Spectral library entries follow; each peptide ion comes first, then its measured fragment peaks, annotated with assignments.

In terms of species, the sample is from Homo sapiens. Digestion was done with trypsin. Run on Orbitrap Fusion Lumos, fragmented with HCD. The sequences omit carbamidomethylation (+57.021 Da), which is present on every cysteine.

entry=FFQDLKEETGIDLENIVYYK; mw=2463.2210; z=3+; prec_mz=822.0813
Peak m/z     rel_int      Annotation
1423.67      21           b12
1326.69      17           y11
1195.56      30           b10
1156.59      88           y9
1151.52      54
1129.54      16
1094.98      58
1077.04      18           y18-NH3++
1041.56      41           y8
1037.48      43
995.53       37
995.03       14
937.41       24
928.48       59           y7
891.43       27           b7-NH3
873.38       34
799.44       48           y6
787.70       15
773.37       16
758.69       27
739.67       15
721.85       21
721.35       19
665.31       37
651.31       17           b5
586.33       24
572.31       40           y4
538.23       15           b4
473.24       73           y3
357.18       17           int. QDL
310.18       36           y2
295.14       28           b2
267.15       100          a2
229.12       16           int. DL
201.12       21           int. DL-CO
159.09       15
147.11       20           y1
136.08       20           Imm-Y
129.10       25           y1-H2O
120.08       84           Imm-F
Confidence: very strong